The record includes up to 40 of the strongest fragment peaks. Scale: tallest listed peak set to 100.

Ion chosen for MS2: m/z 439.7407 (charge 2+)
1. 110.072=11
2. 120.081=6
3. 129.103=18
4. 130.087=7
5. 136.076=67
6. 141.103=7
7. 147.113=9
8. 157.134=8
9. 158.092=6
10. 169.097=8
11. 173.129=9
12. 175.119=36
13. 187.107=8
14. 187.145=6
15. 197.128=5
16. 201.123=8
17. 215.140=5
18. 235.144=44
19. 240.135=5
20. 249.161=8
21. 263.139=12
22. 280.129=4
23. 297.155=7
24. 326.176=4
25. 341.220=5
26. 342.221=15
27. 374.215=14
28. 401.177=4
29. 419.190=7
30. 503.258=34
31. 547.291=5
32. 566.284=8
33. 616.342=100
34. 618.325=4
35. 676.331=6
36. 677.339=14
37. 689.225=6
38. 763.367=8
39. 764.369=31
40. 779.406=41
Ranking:
* VYLEQAR 98%
Cleavages seen: 5 of 6
Observed mass: 877.467 Da
Order taken from the database: Q5-A6
Peak annotations: imm(Y) = 136.076, y1-NH3 = 158.092, y1 = 175.119, a2 = 235.144, b2 = 263.139, y3 = 374.215, y4 = 503.258, y5 = 616.342, y6 = 779.406

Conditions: This sample is of Moorella thermoacetica ATCC 39073 origin. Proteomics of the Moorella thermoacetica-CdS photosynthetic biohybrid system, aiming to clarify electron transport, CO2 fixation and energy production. The sample was digested using trypsin. Measured on Orbitrap Fusion Lumos (HCD).